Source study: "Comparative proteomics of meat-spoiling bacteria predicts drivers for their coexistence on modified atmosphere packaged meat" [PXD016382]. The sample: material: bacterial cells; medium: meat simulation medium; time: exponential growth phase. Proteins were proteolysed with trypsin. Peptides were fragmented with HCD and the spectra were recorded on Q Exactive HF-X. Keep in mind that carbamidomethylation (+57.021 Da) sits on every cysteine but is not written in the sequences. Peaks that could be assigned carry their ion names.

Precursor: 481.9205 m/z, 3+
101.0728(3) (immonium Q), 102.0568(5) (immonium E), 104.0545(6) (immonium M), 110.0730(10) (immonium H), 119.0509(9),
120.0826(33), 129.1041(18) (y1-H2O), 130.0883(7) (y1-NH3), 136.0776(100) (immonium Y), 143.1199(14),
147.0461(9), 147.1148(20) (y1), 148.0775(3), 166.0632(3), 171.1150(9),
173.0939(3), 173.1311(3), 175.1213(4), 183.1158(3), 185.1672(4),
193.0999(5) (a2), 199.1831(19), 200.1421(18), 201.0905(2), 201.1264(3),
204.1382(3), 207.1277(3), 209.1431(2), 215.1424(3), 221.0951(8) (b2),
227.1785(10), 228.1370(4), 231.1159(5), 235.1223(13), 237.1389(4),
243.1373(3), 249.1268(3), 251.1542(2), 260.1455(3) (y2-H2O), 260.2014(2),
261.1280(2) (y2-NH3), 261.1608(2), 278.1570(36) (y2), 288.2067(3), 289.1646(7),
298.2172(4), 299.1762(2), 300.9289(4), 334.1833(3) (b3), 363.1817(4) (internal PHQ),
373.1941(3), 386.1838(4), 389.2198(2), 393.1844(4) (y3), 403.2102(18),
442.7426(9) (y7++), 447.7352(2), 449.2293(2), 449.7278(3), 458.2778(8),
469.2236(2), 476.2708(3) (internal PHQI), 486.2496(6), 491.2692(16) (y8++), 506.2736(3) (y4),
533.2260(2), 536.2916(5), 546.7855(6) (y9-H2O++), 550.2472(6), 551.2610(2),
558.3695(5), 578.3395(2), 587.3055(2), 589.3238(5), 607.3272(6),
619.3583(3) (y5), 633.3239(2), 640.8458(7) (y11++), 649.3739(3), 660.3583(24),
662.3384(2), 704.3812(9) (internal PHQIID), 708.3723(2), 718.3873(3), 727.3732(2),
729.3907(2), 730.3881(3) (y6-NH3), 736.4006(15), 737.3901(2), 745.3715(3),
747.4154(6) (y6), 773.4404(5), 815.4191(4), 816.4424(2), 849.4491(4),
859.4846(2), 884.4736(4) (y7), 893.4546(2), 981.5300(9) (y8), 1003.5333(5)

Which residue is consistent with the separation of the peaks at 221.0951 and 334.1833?
A difference of 113.0882 is observed; it matches leucine or isoleucine (L/I), residue mass 113.0841.

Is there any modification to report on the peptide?
Nope.

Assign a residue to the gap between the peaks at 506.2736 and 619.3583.
gap=113.0847; residue=leucine or isoleucine (L/I); residue mass=113.0841

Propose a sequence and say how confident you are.
YGIEPHQIIDMK
Certainty: 99%

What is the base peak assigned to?
Identity of m/z 136.0776: immonium Y - the immonium ion of tyrosine.